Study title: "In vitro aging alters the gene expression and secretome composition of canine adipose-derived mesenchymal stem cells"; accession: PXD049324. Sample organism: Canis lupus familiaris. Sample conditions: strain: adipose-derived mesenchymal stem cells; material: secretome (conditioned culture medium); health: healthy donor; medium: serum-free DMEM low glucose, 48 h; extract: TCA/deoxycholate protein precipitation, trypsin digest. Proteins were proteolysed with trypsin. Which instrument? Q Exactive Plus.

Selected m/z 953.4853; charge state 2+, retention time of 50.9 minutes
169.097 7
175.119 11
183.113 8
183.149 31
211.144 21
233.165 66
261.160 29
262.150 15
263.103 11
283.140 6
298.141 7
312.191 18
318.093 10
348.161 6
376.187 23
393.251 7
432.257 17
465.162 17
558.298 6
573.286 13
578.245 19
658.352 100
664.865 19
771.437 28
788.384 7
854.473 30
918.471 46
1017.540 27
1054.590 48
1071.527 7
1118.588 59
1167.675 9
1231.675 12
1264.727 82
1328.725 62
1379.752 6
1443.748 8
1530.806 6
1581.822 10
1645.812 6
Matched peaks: 658.352: y6; 1264.727: y12-CH4SO; 233.165: a2; 1328.725: y12; 1118.588: y10; 1054.590: y10-CH4SO; 918.471: y8; 183.149: int PI-CO; 854.473: y8-CH4SO; 261.160: b2; 771.437: y7; 1017.540: y9; 376.187: b3; 211.144: int PI; 578.245: b5; 664.865: y12^2; 312.191: int PIT; 432.257: y4; 465.162: int FDSD; 262.150: y2; 1231.675: y11; 175.119: y1; 263.103: int FD; 1581.822: y15-CH4SO; 318.093: int DSD; 1167.675: y11-CH4SO; 1443.748: y13; 788.384: b7; 298.141: int PEA; 558.298: int PITVM[Oxidation]; 1645.812: y15; 1379.752: y13-CH4SO; 348.161: int TVM[Oxidation]
Best match: LFDSDPITVM[Oxidation]IPEAVSR
Probability correct: 99%
PTMs: oxidation on M10; Chemical formula: C84H136N20O28S; Monoisotopic mass: 1904.9554 Da; Matched intensity: 94%; Cleavages seen: 13 of 16; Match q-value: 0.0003; From protein: Clusterin (CLU, P25473); Organism: Canis lupus; Observed mass: 1904.956 Da; Order not fixed by the main ion series: L1-F2, P12-E13, A14-V15